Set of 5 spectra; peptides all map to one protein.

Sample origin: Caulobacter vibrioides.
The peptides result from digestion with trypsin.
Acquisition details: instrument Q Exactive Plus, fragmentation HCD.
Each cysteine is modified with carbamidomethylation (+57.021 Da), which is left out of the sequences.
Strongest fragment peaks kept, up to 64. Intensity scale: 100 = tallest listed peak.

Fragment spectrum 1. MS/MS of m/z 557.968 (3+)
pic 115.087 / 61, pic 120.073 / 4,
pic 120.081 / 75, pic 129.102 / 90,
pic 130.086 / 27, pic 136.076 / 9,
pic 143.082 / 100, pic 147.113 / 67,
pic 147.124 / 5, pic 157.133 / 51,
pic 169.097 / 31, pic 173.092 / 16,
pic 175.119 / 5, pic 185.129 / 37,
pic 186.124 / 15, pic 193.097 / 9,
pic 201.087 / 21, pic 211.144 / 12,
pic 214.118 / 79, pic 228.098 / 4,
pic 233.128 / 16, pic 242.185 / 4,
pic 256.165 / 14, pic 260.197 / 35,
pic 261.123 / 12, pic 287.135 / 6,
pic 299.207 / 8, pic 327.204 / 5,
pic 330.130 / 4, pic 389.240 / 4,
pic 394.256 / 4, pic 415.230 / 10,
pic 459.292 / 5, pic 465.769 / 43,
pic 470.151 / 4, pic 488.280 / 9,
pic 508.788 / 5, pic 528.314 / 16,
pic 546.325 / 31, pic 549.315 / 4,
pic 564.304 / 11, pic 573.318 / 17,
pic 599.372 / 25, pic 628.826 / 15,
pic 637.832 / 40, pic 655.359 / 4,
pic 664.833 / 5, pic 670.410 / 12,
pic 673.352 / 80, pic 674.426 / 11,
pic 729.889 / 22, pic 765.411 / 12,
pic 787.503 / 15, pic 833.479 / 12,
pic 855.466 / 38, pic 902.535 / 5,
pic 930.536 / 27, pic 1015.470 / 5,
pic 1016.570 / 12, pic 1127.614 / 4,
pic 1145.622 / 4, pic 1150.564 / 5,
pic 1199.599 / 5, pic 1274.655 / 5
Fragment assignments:
| m/z | ion |
|---|---|
| 147.113 | y(1) +K |
| 260.197 | y(2) +I |
| 459.292 | y(5) +GAA |
| 546.325 | y(6) +S |
| 674.426 | y(7) +K |
| 787.503 | y(8) +L |
| 394.256 | y(8)^2 |
| 902.535 | y(9) +D |
| 1016.570 | y(10) +N |
| 508.788 | y(10)^2 |
| 1145.622 | y(11) +E |
| 573.318 | y(11)^2 |
| 1274.655 | y(12) +E |
| 637.832 | y(12)^2 |
| 673.352 | y(13)^2 +A |
| 729.889 | y(14)^2 +L |
| 765.411 | y(15)^2 +A |
| 143.082 | b(2) +AA |
| 214.118 | b(3) +A |
| 327.204 | b(4) +L |
| 129.102 | y(1)-H2O |
| 130.086 | y(1)-NH3 |
| 242.185 | y(2)-H2O |
| 528.314 | y(6)-H2O |
| 1127.614 | y(11)-H2O |
| 564.304 | y(11)-H2O^2 |
| 628.826 | y(12)-H2O^2 |
| 664.833 | y(13)-NH3^2 |
| 115.087 | a(2) |
| 186.124 | a(3) |
| 299.207 | a(4) |
| 157.133 | int AL-CO |
| 173.092 | int AE-CO |
| 185.129 | int AL |
| 201.087 | int AE |
| 256.165 | int AAL |
| 287.135 | int SGAA |
| 330.130 | int AEE |
Proposed peptide: AAALAEENDLKSGAAIK
Confidence: secure

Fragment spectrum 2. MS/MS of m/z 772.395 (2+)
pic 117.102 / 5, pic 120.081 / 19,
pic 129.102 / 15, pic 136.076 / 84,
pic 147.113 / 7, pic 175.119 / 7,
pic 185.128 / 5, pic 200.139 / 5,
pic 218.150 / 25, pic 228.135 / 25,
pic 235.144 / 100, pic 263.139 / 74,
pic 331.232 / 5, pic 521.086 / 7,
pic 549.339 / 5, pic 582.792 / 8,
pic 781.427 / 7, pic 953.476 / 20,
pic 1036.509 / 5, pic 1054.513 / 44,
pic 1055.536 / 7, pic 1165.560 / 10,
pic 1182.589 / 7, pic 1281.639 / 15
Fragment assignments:
| m/z | ion |
|---|---|
| 147.113 | y(1) +K |
| 218.150 | y(2) +A |
| 331.232 | y(3) +I |
| 549.339 | y(5) +FA |
| 781.427 | y(7) +TM |
| 953.476 | y(9) +GD |
| 1054.513 | y(10) +T |
| 1182.589 | y(11) +Q |
| 1281.639 | y(12) +V |
| 263.139 | b(2) +YV |
| 129.102 | y(1)-H2O |
| 200.139 | y(2)-H2O |
| 1036.509 | y(10)-H2O |
| 1165.560 | y(11)-NH3 |
| 582.792 | y(11)-H2O^2 |
| 235.144 | a(2) |
| 185.128 | int AI |
| 228.135 | int VQ |
| 120.081 | immonium F |
| 136.076 | immonium Y |
Proposed peptide: YVVQTGDTMFAIAK
Confidence: secure

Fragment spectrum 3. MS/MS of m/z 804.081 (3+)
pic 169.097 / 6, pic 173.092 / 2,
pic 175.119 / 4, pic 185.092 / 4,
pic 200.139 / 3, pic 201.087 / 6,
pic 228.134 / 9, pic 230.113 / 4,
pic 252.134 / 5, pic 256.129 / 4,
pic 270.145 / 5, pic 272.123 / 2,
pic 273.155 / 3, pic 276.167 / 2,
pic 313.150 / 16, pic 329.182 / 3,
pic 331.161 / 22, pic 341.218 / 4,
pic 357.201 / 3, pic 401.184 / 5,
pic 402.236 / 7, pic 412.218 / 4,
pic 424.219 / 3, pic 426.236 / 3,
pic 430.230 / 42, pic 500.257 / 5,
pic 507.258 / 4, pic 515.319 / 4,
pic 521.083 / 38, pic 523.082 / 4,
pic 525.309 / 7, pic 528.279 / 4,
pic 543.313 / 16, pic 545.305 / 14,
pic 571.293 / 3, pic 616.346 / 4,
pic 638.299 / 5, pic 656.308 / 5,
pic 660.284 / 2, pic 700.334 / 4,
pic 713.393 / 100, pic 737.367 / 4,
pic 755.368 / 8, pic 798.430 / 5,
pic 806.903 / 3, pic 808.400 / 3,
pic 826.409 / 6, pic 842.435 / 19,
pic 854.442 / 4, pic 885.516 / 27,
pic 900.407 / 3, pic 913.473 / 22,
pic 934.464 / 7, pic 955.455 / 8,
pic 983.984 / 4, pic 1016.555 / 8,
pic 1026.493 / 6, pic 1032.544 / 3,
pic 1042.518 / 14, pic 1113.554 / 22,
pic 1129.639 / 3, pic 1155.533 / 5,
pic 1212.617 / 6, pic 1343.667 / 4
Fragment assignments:
| m/z | ion |
|---|---|
| 175.119 | y(1) +R |
| 276.167 | y(2) +T |
| 545.305 | y(5) +PAT |
| 273.155 | y(5)^2 |
| 616.346 | y(6) +A |
| 713.393 | y(7) +P |
| 357.201 | y(7)^2 |
| 842.435 | y(8) +E |
| 913.473 | y(9) +A |
| 1042.518 | y(10) +E |
| 1113.554 | y(11) +A |
| 1212.617 | y(12) +V |
| 1343.667 | y(13) +M |
| 806.903 | y(16)^2 +PAT |
| 934.464 | y(19)^2 +PGT |
| 331.161 | b(3) +TTQ |
| 430.230 | b(4) +V |
| 543.313 | b(5) +I |
| 798.430 | b(8) +PGT |
| 528.279 | y(5)-NH3 |
| 185.092 | b(2)-H2O |
| 313.150 | b(3)-H2O |
| 412.218 | b(4)-H2O |
| 402.236 | a(4) |
| 515.319 | a(5) |
| 169.097 | int PA |
| 173.092 | int AT |
| 200.139 | int QV-CO |
| 201.087 | int AE |
| 228.134 | int QV |
| 230.113 | int TQ |
| 252.134 | int TPA-H2O |
| 256.129 | int PGT |
| 270.145 | int TPA |
| 272.123 | int AEA |
| 329.182 | int TQV |
| 341.218 | int QVI |
| 401.184 | int PATM |
| 424.219 | int PGTPA |
| 500.257 | int PATMV |
| 571.293 | int PATMVA |
Proposed peptide: TTQVIPGTPATMVAEAEPAPATTR
Confidence: secure

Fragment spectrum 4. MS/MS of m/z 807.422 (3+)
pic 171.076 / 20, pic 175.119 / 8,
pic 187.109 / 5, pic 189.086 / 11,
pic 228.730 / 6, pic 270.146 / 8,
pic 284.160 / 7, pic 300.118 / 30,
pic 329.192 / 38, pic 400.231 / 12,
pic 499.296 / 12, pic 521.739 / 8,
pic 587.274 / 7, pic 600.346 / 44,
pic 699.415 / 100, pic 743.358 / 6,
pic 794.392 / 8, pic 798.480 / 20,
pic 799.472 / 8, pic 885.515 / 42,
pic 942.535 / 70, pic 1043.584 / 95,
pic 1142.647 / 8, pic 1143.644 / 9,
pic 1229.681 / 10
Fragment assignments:
| m/z | ion |
|---|---|
| 175.119 | y(1) +R |
| 329.192 | y(3) +GP |
| 400.231 | y(4) +A |
| 499.296 | y(5) +V |
| 600.346 | y(6) +T |
| 699.415 | y(7) +V |
| 798.480 | y(8) +V |
| 885.515 | y(9) +S |
| 942.535 | y(10) +G |
| 1043.584 | y(11) +T |
| 1142.647 | y(12) +V |
| 1229.681 | y(13) +S |
| 189.086 | b(2) +TS |
| 587.274 | b(6) |
| 171.076 | b(2)-H2O |
| 300.118 | b(3)-H2O |
| 187.109 | int SV |
| 270.146 | int PAT |
| 1143.644 | y(12) iso1 |
Proposed peptide: TSEPATTSTTTLSVTGSVVTVAGPR
Confidence: secure

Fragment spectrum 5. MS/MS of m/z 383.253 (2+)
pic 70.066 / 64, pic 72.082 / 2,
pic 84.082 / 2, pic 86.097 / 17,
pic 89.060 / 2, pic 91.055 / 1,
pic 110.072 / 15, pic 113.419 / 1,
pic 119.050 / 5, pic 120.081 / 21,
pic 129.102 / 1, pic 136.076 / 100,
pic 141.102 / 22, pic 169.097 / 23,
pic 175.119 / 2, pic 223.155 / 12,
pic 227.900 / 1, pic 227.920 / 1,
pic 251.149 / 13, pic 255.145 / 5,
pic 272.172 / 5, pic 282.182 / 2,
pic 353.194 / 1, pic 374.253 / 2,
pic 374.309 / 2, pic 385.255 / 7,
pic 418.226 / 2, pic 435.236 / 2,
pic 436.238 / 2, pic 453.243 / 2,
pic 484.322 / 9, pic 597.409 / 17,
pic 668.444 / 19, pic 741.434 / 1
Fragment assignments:
| m/z | ion |
|---|---|
| 175.119 | y(1) +R |
| 272.172 | y(2) +P |
| 385.255 | y(3) +L |
| 484.322 | y(4) +V |
| 597.409 | y(5) +L |
| 668.444 | y(6) +A |
| 169.097 | b(2) +PA |
| 282.182 | b(3) +L |
| 255.145 | y(2)-NH3 |
| 141.102 | a(2) |
| 70.066 | immonium P |
| 72.082 | immonium V |
| 86.097 | immonium L/I |
Proposed peptide: PALVLPR
Confidence: secure

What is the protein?
Cell division protein DipM (dipM, A0A0H3C9Q9).

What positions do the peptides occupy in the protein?
YVVQTGDTMFAIAK (173-186), AAALAEENDLKSGAAIK (192-208), TTQVIPGTPATMVAEAEPAPATTR (227-250), TSEPATTSTTTLSVTGSVVTVAGPR (270-294), PALVLPR (603-609).

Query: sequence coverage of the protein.
14% of the sequence (87 out of 609 residues).